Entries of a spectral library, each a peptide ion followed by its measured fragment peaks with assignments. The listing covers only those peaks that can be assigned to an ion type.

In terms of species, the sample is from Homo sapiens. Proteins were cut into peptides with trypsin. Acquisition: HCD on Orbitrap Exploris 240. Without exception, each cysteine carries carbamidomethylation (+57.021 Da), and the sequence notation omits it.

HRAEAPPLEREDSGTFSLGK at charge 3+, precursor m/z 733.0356
102.055 10 Imm-E
110.071 27 Imm-H
120.081 27 Imm-F
129.102 100 y(1)-H2O
130.086 21 y(1)-NH3
147.112 44 y(1)
186.123 20 y(2)-H2O
204.134 75 y(2)
277.140 12 b(2)-NH3
294.165 9 b(2)
317.216 21 y(3)
331.671 9 b(6)(2+)
404.250 16 y(4)
494.248 12 b(4)
565.278 18 b(5)
701.345 60 b(12)(2+)
727.359 39 precursor-NH3(3+)
773.384 15 b(14)(2+)
796.413 10 y(8)
814.892 20 b(15)-H2O(2+)
815.394 24 b(15)-NH3(2+)
823.889 16 b(15)(2+)
852.420 15 y(16)(2+)
897.426 30 b(16)(2+)
931.943 55 b(17)-H2O(2+)
940.941 41 b(17)(2+)
983.491 57 b(9)-H2O
997.496 22 b(18)(2+)
1026.018 20 b(19)(2+)
Confidence in the match: secure, 99%

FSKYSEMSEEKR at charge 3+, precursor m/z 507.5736
102.055 22 Imm-E
104.053 24 Imm-M
112.087 9 Imm-R-NH3
120.081 98 Imm-F
136.075 29 Imm-Y
175.119 100 y(1)
207.112 17 a(2)
303.213 21 y(2)
415.223 8 y(3)-NH3
432.257 10 y(3)
498.224 9 y(8)(2+)
561.296 15 y(4)
648.329 39 y(5)
779.365 20 y(6)
908.418 10 y(7)
995.444 10 y(8)
1158.505 10 y(9)
Confidence in the match: secure, 99%

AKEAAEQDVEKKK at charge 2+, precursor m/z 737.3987
129.102 100 y(1)-H2O
130.086 6 y(1)-NH3
147.113 9 y(1)
183.113 5 b(2)-NH3
200.139 26 b(2)
244.093 2 QD internal
257.197 10 y(2)-H2O
275.208 13 y(2)
311.171 10 b(3)-H2O
329.181 19 b(3)
400.220 8 b(4)
403.300 13 y(3)
471.254 4 b(5)
485.307 3 VEKK internal
514.340 3 y(4)-H2O
532.346 7 y(4)
582.279 3 b(6)-H2O
600.303 4 b(6)
628.828 9 y(11)-H2O(2+)
631.412 11 y(5)
637.835 11 y(11)(2+)
655.843 3 b(12)-NH3(2+)
664.345 11 b(12)(2+)
701.876 9 y(12)(2+)
728.393 11 precursor-H2O(2+)
746.438 5 y(6)
843.384 7 b(8)
874.497 5 y(7)
1003.540 12 y(8)
1071.498 6 b(10)
1074.570 18 y(9)
1145.621 20 y(10)
1199.568 5 b(11)
1274.670 21 y(11)
Confidence in the match: secure, 99%